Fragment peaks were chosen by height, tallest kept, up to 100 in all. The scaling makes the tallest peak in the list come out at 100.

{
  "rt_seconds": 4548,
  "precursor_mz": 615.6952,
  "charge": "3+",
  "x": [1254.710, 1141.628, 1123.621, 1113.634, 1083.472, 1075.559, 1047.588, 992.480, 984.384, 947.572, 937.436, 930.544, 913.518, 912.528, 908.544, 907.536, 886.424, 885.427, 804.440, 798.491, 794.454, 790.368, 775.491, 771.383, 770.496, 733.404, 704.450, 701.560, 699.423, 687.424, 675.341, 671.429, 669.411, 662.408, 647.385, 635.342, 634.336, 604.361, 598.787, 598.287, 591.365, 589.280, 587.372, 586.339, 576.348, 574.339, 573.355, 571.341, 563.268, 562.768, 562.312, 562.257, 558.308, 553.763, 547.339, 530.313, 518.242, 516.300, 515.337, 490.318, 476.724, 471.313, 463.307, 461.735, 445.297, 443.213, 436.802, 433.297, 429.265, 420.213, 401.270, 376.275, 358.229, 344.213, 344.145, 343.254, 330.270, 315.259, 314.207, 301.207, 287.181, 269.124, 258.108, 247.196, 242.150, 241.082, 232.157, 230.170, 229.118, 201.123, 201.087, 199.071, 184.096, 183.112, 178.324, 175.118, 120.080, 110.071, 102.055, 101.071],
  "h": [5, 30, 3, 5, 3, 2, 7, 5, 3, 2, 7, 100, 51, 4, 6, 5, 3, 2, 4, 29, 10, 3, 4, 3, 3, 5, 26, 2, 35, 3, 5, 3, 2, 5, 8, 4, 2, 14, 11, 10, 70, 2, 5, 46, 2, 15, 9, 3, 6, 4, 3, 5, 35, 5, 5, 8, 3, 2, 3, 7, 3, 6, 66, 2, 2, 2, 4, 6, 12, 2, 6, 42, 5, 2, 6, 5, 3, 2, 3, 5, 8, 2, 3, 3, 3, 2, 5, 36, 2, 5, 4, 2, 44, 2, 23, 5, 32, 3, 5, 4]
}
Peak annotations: [(376.28, "y1 +K[TMT6plex]"), (463.31, "y2 +S"), (232.16, "y2²⁺"), (591.37, "y3 +Q"), (704.45, "y4 +L"), (1047.59, "y6 +DK[Succinyl]"), (343.25, "b1 +[TMT6plex]-L"), (471.31, "b2 +Q"), (586.34, "b3 +D"), (699.42, "b4 +L"), (798.49, "b5 +V"), (913.52, "b6 +D"), (1141.63, "b7 +K[Succinyl]"), (1254.71, "b8 +L"), (445.30, "y2-H2O"), (573.36, "y3-H2O"), (574.34, "y3-NH3"), (287.18, "y3-H2O²⁺"), (687.42, "y4-NH3"), (344.21, "y4-NH3²⁺"), (1123.62, "b7-H2O"), (562.31, "b7-H2O²⁺"), (315.26, "a1"), (671.43, "a4"), (770.50, "a5"), (1113.63, "a7"), (201.12, "internal DL-CO"), (229.12, "internal DL"), (242.15, "internal LQ"), (344.15, "internal DK[Succinyl]"), (443.21, "internal VDK[Succinyl]"), (101.07, "immonium Q"), (230.17, "intact tag")]
Possible sequences:
1. [TMT6plex]-LQDLVDK[Succinyl]LQSK[TMT6plex] | 90%
Modifications: a TMT 6/10/11-plex tag on the N-terminus, succinylation on K7 and a TMT 6/10/11-plex tag on K11
Chemical formula: C76[13C]8H143N17[15N]2O26
Theoretical neutral mass: 1844.0661 Da
Matched intensity: 51%
Bonds covered: 10 of 10
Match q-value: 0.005
Protein's organism: Mus musculus
Measured neutral mass: 1844.064 Da
Residues the ladder does not order: none

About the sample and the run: Sampled organism(s): Mus musculus. The sample: strain: C57BL/6J; material: quadriceps muscle; extract: TiO2 phosphopeptide enrichment (acetyl-lysine flow-through); sex: female; mixed groups: young, aged, aged + Corylin, pooled reference. The digestion used trypsin. Mass spectrometer: Orbitrap Fusion Lumos.